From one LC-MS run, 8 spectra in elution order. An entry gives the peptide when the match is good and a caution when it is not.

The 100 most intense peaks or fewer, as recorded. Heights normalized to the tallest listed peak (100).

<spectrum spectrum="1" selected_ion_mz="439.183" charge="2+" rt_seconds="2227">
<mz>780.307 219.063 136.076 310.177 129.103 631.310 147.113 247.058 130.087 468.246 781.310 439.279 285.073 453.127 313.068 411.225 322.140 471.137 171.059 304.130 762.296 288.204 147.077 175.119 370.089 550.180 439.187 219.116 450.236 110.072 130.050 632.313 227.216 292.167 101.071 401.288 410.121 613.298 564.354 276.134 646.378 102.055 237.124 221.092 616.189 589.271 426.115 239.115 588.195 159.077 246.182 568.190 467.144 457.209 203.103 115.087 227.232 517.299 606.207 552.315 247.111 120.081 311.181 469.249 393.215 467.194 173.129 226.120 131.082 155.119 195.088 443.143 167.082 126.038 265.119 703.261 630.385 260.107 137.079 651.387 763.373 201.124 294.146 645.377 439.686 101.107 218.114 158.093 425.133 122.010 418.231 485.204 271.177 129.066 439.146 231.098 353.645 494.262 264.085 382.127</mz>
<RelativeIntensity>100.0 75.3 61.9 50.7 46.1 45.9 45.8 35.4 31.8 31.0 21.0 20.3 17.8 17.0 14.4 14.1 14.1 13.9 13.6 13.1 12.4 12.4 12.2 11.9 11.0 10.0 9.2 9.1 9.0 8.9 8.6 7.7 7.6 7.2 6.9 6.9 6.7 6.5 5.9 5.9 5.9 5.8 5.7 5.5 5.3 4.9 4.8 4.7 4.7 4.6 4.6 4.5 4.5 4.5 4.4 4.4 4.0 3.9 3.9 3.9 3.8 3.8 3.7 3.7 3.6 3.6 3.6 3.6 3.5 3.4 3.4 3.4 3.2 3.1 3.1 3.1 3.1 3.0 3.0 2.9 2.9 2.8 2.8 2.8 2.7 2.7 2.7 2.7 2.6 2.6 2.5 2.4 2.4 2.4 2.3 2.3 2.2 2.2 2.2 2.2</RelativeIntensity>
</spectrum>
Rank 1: PC[+45.9877]YGTYK
Estimated confidence: strong
Neutral mass: 876.351 Da
Ions assigned: 780.307 -> y6 | 219.063 -> a2 | 136.076 -> Imm-Y | 310.177 -> y2 | 129.103 -> y1-18 | 631.310 -> y5 | 147.113 -> y1 | 247.058 -> b2 | 130.087 -> y1-17 | 468.246 -> y4 | 781.310 -> y6+i | 285.073 -> int(C[+45.9877]Y-28) | 313.068 -> int(C[+45.9877]Y) | 411.225 -> y3 | 322.140 -> int(YGT) | 471.137 -> int(C[+45.9877]YGT) | 304.130 -> int(YGT-18) | 762.296 -> y6-18 | 370.089 -> int(C[+45.9877]YG) | 550.180 -> b5-18 | 439.187 -> precursor^2 | 450.236 -> y4-18 | 632.313 -> y5+i | 292.167 -> y2-18 | 410.121 -> b3 | 613.298 -> y5-18 | 237.124 -> int(TY-28) | 221.092 -> int(YG) | 159.077 -> int(GT) | 568.190 -> b5 | 467.144 -> b4 | 311.181 -> y2+i | 469.249 -> y4+i | 393.215 -> y3-18 | 131.082 -> int(GT-28) | 265.119 -> int(TY) | 137.079 -> Imm-Y+i | 439.686 -> precursor^2+i | 101.107 -> Imm-K | 485.204 -> int(YGTY) | 439.146 -> a4 | 382.127 -> a3

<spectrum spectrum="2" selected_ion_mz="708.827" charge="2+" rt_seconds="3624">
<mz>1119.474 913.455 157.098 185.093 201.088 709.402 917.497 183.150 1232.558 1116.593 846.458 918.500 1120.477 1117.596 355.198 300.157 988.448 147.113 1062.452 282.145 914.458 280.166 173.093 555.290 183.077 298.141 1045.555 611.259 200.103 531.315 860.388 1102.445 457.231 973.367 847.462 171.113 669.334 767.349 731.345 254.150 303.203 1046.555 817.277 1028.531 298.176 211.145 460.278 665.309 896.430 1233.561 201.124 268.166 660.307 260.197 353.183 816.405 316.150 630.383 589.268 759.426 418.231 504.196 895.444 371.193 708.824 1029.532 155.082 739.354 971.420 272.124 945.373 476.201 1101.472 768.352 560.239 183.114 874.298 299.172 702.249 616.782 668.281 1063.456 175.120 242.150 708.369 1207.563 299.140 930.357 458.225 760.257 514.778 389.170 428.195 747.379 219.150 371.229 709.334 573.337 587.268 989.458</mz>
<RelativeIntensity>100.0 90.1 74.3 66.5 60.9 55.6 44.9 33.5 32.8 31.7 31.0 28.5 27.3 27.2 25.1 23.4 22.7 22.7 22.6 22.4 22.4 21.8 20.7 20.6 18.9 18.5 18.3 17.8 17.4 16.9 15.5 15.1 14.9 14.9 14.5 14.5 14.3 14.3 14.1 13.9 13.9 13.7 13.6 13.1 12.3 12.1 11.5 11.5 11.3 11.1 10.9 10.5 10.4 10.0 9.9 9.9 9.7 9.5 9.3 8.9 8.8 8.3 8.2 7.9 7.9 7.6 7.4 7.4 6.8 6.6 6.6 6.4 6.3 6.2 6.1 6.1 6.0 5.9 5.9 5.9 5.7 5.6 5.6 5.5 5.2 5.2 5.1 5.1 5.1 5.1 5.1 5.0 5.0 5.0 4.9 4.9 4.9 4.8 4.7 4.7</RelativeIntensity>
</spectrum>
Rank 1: SPIGC[+45.9877]PFNHDGVK
Estimated confidence: strong
Neutral mass: 1415.639 Da
Ions assigned: 1119.474 -> y10 | 913.455 -> y8 | 157.098 -> a2 | 185.093 -> b2 | 183.150 -> int(PI-28) | 1232.558 -> y11 | 1120.477 -> y10+i | 355.198 -> b4 | 147.113 -> y1 | 1062.452 -> y9 | 914.458 -> y8+i | 280.166 -> b3-18 | 555.290 -> y5 | 611.259 -> int(PFNHD) | 1102.445 -> y10-17 | 457.231 -> y8^2 | 171.113 -> int(IG) | 669.334 -> y6 | 303.203 -> y3 | 298.176 -> b3 | 211.145 -> int(PI) | 665.309 -> y12^2 | 896.430 -> y8-17 | 1233.561 -> y11+i | 268.166 -> int(PIG) | 816.405 -> y7 | 418.231 -> y4 | 504.196 -> b5 | 895.444 -> y8-18 | 708.824 -> precursor^2 | 272.124 -> int(DGV) | 476.201 -> a5 | 1101.472 -> y10-18 | 560.239 -> y10^2 | 616.782 -> y11^2 | 668.281 -> int(PFNHDG) | 1063.456 -> y9+i

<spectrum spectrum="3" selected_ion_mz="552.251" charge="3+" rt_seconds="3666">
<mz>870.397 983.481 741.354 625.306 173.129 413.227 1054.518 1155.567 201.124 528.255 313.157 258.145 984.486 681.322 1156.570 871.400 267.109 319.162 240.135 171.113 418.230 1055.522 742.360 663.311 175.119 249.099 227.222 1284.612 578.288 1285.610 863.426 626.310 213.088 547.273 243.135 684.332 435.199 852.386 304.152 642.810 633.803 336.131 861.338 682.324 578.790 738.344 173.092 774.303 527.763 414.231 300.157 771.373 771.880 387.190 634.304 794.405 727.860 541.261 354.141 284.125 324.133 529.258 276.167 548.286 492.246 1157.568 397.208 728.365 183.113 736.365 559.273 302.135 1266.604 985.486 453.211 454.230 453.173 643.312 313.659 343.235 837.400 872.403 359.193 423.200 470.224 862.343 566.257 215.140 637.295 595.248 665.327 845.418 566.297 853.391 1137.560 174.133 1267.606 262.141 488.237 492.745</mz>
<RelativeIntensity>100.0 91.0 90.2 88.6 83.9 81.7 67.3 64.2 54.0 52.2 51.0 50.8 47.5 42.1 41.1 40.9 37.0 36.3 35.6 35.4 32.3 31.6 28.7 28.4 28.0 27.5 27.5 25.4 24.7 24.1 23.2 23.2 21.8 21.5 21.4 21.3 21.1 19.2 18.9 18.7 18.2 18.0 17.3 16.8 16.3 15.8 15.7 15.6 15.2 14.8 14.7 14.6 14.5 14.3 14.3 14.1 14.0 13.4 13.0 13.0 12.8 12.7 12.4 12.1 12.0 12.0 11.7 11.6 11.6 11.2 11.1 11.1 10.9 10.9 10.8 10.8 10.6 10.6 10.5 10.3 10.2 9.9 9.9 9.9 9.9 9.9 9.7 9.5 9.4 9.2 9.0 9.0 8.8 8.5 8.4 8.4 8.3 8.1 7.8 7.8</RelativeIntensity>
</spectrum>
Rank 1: EHSVLDLSC[+45.9877]PDHTR
Estimated confidence: strong
Neutral mass: 1653.731 Da
Ions assigned: 625.306 -> y5 | 413.227 -> y3 | 528.255 -> y4 | 313.157 -> y5^2 | 681.322 -> b6 | 267.109 -> b2 | 663.311 -> b6-18 | 175.119 -> y1 | 249.099 -> b2-18 | 863.426 -> b8-18 | 626.310 -> y5+i | 435.199 -> b4-18 | 304.152 -> y5-18^2 | 336.131 -> b3-18 | 861.338 -> y7 | 682.324 -> b6+i | 774.303 -> y6 | 414.231 -> y3+i | 794.405 -> b7 | 354.141 -> b3 | 529.258 -> y4+i | 276.167 -> y2 | 548.286 -> b5-18 | 453.211 -> b4 | 313.659 -> y5^2+i | 862.343 -> y7+i | 566.297 -> b5

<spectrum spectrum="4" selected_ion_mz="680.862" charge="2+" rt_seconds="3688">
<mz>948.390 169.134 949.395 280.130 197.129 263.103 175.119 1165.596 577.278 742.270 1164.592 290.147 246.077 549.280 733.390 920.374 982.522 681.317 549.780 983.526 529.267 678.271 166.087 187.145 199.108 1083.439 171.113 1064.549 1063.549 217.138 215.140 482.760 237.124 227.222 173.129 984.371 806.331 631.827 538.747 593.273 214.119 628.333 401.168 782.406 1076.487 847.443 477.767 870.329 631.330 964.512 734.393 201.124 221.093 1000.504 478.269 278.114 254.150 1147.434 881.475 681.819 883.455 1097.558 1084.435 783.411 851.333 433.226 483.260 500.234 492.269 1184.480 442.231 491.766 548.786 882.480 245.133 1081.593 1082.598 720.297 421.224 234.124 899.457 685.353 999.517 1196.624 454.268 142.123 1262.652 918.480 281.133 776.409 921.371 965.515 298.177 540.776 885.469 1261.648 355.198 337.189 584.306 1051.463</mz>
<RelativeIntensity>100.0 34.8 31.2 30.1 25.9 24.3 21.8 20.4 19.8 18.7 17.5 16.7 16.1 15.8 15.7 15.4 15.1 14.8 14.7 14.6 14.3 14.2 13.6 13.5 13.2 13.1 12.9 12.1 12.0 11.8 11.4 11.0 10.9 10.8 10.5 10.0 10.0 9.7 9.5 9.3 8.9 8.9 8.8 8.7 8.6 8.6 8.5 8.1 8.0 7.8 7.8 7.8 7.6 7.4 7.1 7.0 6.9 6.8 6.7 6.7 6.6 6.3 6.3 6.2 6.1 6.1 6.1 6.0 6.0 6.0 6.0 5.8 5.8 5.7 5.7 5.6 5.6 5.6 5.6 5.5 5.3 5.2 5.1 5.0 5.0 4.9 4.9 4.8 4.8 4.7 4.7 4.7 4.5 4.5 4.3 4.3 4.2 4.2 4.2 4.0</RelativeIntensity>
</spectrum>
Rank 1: VPTSDKPGVTVNF
Estimated confidence: very strong
Monoisotopic mass: 1359.7034 Da
Neutral mass: 1359.709 Da
Specificity: one end was not made by the enzyme
Ions assigned: 169.134 -> a2 | 280.130 -> y2 | 197.129 -> b2 | 263.103 -> y2-17 | 1165.596 -> y11+i | 1164.592 -> y11 | 733.390 -> y7 | 982.522 -> b10 | 983.526 -> b10+i | 529.267 -> int(PTSDK) | 166.087 -> y1 | 1064.549 -> y10+i | 1063.549 -> y10 | 482.760 -> b10-18^2 | 631.827 -> y12^2+i | 628.333 -> b6 | 401.168 -> int(PTSD) | 782.406 -> b8 | 631.330 -> y12^2 | 964.512 -> b10-18 | 734.393 -> y7+i | 254.150 -> int(PGV) | 881.475 -> b9 | 783.411 -> b8+i | 483.260 -> b10-18^2+i | 500.234 -> b5 | 492.269 -> b10^2+i | 491.766 -> b10^2 | 882.480 -> b9+i | 1081.593 -> b11 | 1082.598 -> b11+i | 454.268 -> int(PGVTV) | 1262.652 -> y12+i | 281.133 -> y2+i | 965.515 -> b10-18+i | 298.177 -> b3 | 1261.648 -> y12 | 355.198 -> int(PGVT)

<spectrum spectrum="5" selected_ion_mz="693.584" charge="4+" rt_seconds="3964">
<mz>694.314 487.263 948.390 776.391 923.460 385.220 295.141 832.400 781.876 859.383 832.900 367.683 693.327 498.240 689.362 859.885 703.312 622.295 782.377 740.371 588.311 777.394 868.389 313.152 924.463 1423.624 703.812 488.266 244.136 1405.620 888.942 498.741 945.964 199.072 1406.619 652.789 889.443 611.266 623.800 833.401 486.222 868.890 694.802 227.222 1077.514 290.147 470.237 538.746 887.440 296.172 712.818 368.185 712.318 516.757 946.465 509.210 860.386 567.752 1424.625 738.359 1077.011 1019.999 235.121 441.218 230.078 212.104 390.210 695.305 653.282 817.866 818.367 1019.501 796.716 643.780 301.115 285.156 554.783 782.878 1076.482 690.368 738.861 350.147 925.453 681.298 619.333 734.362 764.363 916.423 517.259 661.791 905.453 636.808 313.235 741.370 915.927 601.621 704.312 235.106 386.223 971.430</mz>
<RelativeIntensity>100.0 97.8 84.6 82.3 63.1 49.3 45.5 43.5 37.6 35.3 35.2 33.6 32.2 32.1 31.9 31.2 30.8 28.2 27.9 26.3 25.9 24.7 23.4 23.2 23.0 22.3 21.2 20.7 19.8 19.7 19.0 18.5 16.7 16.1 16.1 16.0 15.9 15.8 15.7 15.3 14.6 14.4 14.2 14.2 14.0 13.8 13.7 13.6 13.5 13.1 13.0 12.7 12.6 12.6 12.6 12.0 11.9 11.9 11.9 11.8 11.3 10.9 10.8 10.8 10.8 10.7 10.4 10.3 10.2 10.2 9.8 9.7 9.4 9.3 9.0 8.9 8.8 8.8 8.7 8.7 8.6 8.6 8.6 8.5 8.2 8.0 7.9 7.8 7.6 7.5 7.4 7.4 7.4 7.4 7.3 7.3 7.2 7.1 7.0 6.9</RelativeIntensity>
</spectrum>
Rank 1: NDAAHLPHDYSTTPGGTLFSTTPGGTR
Estimated confidence: very strong
Monoisotopic mass: 2770.2947 Da
Neutral mass: 2770.307 Da
Specificity: one end was not made by the enzyme
Ions assigned: 487.263 -> y5 | 776.391 -> y8 | 923.460 -> y9 | 859.383 -> b17-18^2 | 689.362 -> y7 | 859.885 -> b17-18^2+i | 703.312 -> b13-18^2 | 622.295 -> b6 | 588.311 -> y6 | 777.394 -> y8+i | 868.389 -> b17^2 | 313.152 -> int(TPGG) | 924.463 -> y9+i | 1423.624 -> b13 | 703.812 -> b13-18^2+i | 488.266 -> y5+i | 244.136 -> y5^2 | 1405.620 -> b13-18 | 1406.619 -> b13-18+i | 652.789 -> b12-18^2 | 611.266 -> b11^2 | 486.222 -> b9^2 | 868.890 -> b17^2+i | 470.237 -> y5-17 | 712.818 -> b13^2+i | 712.318 -> b13^2 | 509.210 -> b5 | 860.386 -> b17-18^2+2i | 567.752 -> b10^2 | 1424.625 -> b13+i | 235.121 -> int(PH) | 230.078 -> b2 | 212.104 -> int(PGG) | 390.210 -> y4 | 817.866 -> b16^2 | 818.367 -> b16^2+i | 301.115 -> b3 | 690.368 -> y7+i | 350.147 -> int(PHD) | 916.423 -> b18-18^2+i | 661.791 -> b12^2 | 905.453 -> y9-18 | 915.927 -> b18-18^2 | 704.312 -> b13-18^2+2i | 235.106 -> int(FS) | 971.430 -> b9

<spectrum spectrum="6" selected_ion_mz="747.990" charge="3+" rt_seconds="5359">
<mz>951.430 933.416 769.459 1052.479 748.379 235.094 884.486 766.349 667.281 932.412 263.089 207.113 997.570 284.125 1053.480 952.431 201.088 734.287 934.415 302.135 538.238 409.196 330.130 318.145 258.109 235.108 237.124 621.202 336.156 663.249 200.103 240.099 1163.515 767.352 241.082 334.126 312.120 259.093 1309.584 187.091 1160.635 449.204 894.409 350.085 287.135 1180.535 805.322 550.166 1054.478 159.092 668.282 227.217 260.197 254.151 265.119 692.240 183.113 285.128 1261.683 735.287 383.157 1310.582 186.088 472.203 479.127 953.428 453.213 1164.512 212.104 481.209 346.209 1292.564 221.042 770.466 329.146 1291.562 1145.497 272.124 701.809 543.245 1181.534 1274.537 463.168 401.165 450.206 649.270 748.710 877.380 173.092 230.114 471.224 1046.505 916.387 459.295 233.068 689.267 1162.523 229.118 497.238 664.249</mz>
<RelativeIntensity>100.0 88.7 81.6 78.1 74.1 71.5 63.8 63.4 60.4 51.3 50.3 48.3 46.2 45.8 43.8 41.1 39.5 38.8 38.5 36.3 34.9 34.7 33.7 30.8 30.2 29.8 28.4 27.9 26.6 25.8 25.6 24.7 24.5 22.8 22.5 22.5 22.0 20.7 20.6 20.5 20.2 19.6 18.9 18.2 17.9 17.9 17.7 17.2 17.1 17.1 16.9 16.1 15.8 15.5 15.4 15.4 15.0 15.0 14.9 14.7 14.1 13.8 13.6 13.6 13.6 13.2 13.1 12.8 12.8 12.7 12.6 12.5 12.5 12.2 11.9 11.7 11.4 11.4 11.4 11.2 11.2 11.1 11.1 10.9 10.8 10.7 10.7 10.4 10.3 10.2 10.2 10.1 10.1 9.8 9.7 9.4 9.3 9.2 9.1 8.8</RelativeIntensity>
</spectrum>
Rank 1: LC[+45.9877]AEEAAAQEQTGQVEEC[+45.9877]LK
Estimated confidence: weak
Neutral mass: 2240.948 Da
Ions assigned: 951.430 -> y8 | 933.416 -> y8-18 | 1052.479 -> y9 | 235.094 -> a2 | 766.349 -> y6 | 667.281 -> y5 | 263.089 -> b2 | 1053.480 -> y9+i | 952.431 -> y8+i | 734.287 -> b7 | 934.415 -> y8-18+i | 538.238 -> y4 | 409.196 -> y3 | 330.130 -> int(AEE) | 663.249 -> b6 | 1163.515 -> y10-17 | 767.352 -> y6+i | 334.126 -> b3 | 312.120 -> int(AEE-18) | 1309.584 -> y11 | 894.409 -> y7 | 350.085 -> int(C[+45.9877]AE) | 287.135 -> int(QTG) | 1180.535 -> y10 | 805.322 -> b8 | 1054.478 -> y9+2i | 668.282 -> y5+i | 260.197 -> y2 | 735.287 -> b7+i | 1310.582 -> y11+i | 479.127 -> int(C[+45.9877]AEE) | 953.428 -> y8+2i | 1164.512 -> y10-17+i | 1292.564 -> y11-17 | 329.146 -> int(AQE) | 1291.562 -> y11-18 | 272.124 -> int(EAA) | 1181.534 -> y10+i | 463.168 -> b4 | 401.165 -> int(AEEA) | 649.270 -> y5-18 | 877.380 -> y7-17 | 1162.523 -> y10-18 | 664.249 -> b6+i

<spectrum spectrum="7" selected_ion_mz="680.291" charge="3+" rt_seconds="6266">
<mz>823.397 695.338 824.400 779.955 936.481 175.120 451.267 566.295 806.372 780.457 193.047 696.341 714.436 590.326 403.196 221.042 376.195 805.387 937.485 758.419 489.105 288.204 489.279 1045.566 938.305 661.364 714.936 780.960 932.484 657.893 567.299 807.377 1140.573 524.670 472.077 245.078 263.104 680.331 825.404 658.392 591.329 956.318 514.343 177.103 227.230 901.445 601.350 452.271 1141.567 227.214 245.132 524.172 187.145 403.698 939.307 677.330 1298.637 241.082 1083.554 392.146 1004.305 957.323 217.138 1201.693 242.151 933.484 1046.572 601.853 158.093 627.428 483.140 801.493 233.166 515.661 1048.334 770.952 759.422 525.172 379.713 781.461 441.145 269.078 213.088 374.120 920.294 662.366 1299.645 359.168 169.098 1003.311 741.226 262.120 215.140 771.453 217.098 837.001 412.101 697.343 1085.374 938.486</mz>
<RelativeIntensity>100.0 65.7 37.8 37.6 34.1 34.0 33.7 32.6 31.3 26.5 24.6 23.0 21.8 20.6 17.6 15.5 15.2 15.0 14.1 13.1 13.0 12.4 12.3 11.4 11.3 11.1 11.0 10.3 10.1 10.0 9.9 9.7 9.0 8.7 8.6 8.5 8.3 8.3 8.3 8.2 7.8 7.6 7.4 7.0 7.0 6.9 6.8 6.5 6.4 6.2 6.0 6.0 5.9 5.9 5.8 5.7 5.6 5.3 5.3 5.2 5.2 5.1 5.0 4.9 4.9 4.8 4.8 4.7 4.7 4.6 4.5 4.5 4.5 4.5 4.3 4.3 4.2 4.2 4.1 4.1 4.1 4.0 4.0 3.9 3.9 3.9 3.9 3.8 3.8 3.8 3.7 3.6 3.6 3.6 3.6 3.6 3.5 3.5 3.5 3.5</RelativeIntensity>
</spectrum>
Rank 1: AC[+45.9877]FDEEGTGFIQEDYLR
Estimated confidence: strong
Neutral mass: 2037.851 Da
Ions assigned: 823.397 -> y6 | 695.338 -> y5 | 824.400 -> y6+i | 936.481 -> y7 | 175.120 -> y1 | 451.267 -> y3 | 566.295 -> y4 | 806.372 -> y6-17 | 193.047 -> a2 | 696.341 -> y5+i | 403.196 -> y6-18^2 | 221.042 -> b2 | 805.387 -> y6-18 | 937.485 -> y7+i | 288.204 -> y2 | 938.305 -> b9-18 | 567.299 -> y4+i | 807.377 -> y6-17+i | 1140.573 -> y9 | 245.078 -> int(DE) | 263.104 -> int(FD) | 825.404 -> y6+2i | 956.318 -> b9 | 452.271 -> y3+i | 1141.567 -> y9+i | 403.698 -> y6-18^2+i | 939.307 -> b9-18+i | 677.330 -> y5-18 | 1298.637 -> y11 | 1083.554 -> y8 | 392.146 -> int(FDE) | 957.323 -> b9+i | 242.151 -> int(IQ) | 158.093 -> y1-17 | 483.140 -> b4 | 374.120 -> int(DEE) | 1299.645 -> y11+i | 741.226 -> b6 | 412.101 -> int(C[+45.9877]FD) | 697.343 -> y5+2i | 1085.374 -> b10-18 | 938.486 -> y7+2i

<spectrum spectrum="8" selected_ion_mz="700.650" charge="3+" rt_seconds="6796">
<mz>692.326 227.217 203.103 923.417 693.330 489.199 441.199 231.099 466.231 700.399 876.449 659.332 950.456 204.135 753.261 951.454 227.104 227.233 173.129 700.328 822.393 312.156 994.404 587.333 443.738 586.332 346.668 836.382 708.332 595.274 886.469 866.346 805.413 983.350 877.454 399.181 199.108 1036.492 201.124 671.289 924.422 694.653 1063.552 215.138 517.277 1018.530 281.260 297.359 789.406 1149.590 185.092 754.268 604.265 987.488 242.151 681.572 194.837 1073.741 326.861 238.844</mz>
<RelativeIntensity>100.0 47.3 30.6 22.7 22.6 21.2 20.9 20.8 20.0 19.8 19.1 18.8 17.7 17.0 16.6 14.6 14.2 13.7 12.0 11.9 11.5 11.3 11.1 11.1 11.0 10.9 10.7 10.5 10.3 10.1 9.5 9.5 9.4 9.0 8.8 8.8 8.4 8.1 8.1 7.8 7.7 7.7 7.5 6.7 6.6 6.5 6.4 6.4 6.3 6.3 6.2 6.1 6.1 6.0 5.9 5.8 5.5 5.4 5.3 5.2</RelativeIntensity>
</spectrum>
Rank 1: TEPVDEYC[+45.9877]IQALPEFDGK
Estimated confidence: strong
Neutral mass: 2098.928 Da
Ions assigned: 692.326 -> y6 | 203.103 -> a2 | 693.330 -> y6+i | 489.199 -> int(PEFD) | 441.199 -> int(EPVD) | 231.099 -> b2 | 466.231 -> y4 | 876.449 -> y8 | 204.135 -> y2 | 753.261 -> int(PVDEYC[+45.9877]) | 312.156 -> int(PVD) | 346.668 -> y6^2 | 595.274 -> y5 | 805.413 -> y7 | 983.350 -> b8 | 877.454 -> y8+i | 671.289 -> b6 | 694.653 -> precursor-18^3 | 754.268 -> int(PVDEYC[+45.9877])+i | 604.265 -> int(PVDEY) | 987.488 -> y9-17

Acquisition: This one is from Danio rerio. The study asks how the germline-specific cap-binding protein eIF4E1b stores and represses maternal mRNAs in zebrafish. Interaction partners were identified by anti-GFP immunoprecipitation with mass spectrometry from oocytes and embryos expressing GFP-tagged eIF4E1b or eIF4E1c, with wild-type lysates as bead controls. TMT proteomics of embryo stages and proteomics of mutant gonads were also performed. Digestion protease: trypsin. Fragment ions were generated by HCD.